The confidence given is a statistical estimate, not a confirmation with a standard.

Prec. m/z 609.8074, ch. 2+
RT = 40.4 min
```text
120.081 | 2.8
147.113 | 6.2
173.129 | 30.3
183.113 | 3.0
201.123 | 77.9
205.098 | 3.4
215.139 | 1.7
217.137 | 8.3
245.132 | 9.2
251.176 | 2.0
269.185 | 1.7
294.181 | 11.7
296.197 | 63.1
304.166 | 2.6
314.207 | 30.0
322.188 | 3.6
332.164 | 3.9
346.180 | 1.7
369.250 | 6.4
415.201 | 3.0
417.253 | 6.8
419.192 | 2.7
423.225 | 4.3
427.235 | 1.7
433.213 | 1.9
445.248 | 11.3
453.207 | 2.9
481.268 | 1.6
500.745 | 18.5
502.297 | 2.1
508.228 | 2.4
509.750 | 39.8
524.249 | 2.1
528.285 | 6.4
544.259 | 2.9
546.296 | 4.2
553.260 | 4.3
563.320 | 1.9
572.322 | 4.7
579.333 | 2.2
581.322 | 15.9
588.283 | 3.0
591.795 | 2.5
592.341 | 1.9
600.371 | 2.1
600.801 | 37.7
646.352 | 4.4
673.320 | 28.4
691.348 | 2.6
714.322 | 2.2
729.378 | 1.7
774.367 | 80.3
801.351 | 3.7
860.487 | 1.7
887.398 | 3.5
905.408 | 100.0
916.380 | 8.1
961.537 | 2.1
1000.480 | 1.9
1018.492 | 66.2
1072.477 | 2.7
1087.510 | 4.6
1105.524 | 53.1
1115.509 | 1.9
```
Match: ISIMTYSEFK 99%
Modified residues: none; Calculated mass: 1217.6002 Da; Precursor error: +0.0 ppm; Cleavages seen: 8 of 9
What each peak is: 120.081 = Imm-F, 147.113 = y1, 173.129 = a2, 183.113 = b2-H2O, 201.123 = b2, 217.137 = internal IM-CO, 245.132 = internal IM, 294.181 = y2, 296.197 = b3-H2O, 314.207 = b3, 332.164 = internal SIM, 346.180 = internal IMT, 417.253 = a4, 423.225 = y3, 427.235 = b4-H2O, 433.213 = internal SIMT, 445.248 = b4, 453.207 = y7++, 500.745 = y8-H2O++, 509.750 = y8++, 528.285 = b5-H2O, 544.259 = y9-H2O++, 546.296 = b5, 553.260 = y9++, 600.801 = precursor-H2O++, 673.320 = y5, 691.348 = b6-H2O, 774.367 = y6, 887.398 = y7-H2O, 905.408 = y7, 1000.480 = y8-H2O, 1018.492 = y8, 1087.510 = y9-H2O, 1105.524 = y9

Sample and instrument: The sample: run type: standard. Which fragmentation method? HCD. Sample: chemically synthesised peptides.